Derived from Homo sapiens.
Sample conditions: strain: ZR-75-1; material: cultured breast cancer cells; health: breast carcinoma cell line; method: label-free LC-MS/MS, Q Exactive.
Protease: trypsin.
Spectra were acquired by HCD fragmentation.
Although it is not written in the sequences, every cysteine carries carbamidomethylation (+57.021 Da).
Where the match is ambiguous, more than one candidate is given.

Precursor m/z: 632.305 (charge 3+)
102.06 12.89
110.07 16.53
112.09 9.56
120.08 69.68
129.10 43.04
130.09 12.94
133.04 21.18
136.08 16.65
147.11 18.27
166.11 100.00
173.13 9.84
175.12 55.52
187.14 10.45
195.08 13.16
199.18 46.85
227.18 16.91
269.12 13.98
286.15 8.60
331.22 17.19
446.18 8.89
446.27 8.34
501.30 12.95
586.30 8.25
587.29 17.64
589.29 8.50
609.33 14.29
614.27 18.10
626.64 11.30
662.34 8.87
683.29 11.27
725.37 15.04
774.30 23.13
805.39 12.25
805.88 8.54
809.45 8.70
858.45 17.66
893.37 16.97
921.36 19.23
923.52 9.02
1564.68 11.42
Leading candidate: ERCPACFVGTITGDRR
Probability: 90%
Elemental formula: C77H127N27O25S2
Matched intensity: 62%
Bond coverage: 8 of 15
Source protein: Phosphoribosylformylglycinamidine synthase (PFAS, O15067)
Position in protein: 582-597
Protein's organism: Homo sapiens
Assignments: {"a1": 102.06, "imm. R-NH3": 112.09, "imm. F": 120.08, "imm. C(cam)": 133.04, "y2++": 166.11, "y1": 175.12, "b2-NH3": 269.12, "b2": 286.15, "y2": 331.22, "b3": 446.18, "y5-H2O": 586.30, "y5-NH3": 587.29, "y15+++": 589.29, "b5": 614.27, "parent-NH3+++": 626.64, "y13++": 725.37, "b6": 774.30, "y8-NH3": 858.45, "a7": 893.37, "b7": 921.36, "b14": 1564.68}